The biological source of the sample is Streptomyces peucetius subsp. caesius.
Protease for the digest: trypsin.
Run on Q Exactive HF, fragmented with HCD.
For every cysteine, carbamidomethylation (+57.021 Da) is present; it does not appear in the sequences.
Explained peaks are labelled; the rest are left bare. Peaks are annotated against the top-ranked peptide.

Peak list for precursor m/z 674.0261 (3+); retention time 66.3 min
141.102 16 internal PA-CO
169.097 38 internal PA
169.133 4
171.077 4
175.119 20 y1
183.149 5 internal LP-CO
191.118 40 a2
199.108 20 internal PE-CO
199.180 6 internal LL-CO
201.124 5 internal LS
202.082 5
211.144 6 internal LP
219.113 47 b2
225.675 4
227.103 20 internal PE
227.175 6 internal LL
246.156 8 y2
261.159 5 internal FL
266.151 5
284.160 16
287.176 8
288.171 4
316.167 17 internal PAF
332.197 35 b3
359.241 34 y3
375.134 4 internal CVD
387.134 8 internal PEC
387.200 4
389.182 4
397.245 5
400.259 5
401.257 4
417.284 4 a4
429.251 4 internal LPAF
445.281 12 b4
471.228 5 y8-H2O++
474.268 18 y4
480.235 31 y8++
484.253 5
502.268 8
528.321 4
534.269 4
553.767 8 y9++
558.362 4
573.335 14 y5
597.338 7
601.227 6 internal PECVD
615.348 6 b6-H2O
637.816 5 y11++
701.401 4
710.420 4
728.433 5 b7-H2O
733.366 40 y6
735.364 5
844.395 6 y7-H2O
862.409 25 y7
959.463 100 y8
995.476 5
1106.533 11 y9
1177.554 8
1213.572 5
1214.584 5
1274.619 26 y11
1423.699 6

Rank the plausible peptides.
{"AFLLSTLPAFPECVDIAR": "99%"}

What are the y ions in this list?
y1, y2, y3, y4, y5, y6, y7, y8, y9 and y11.

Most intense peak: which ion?
m/z 959.463 = y8; the last 8 residues (PECVDIAR), charge 1+.